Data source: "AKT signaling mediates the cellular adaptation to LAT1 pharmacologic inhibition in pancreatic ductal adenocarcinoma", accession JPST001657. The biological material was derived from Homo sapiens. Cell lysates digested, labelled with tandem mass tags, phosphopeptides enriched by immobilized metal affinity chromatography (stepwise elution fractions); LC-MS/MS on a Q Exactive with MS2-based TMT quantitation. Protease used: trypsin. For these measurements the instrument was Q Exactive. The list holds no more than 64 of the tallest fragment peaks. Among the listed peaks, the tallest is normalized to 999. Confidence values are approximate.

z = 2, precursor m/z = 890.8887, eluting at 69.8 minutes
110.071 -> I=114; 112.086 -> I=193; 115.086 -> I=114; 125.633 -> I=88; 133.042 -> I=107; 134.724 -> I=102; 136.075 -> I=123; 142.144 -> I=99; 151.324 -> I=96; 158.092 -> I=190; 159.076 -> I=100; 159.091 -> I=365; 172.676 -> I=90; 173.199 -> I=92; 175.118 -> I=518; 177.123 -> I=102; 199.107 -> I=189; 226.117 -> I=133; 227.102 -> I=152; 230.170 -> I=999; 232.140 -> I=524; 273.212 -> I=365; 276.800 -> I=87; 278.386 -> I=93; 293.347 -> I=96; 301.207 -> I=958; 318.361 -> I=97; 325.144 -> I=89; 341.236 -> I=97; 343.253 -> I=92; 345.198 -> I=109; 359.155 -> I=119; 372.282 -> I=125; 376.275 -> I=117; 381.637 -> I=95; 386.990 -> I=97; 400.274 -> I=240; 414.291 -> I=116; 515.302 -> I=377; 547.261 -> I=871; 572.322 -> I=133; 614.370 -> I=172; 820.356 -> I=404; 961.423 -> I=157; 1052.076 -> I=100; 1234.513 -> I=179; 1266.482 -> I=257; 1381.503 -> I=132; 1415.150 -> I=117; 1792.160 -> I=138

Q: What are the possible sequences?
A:
1. [TMT6plex]-AVDGGC[Carbamidomethyl]GDTGDWEGR | 99%

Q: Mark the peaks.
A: 230.170: cleaved tag | 301.207: b1 | 547.261: y4 | 232.140: y2 | 175.118: y1 | 820.356: y7 | 515.302: b3 | 159.091: imm W | 273.212: a1 | 1266.482: y12 | 400.274: b2 | 112.086: imm R-NH3 | 158.092: y1-NH3 | 1234.513: b11 | 961.423: b8 | 572.322: b4 | 1381.503: y13 | 372.282: a2 | 133.042: imm C(cam) | 159.076: internal TG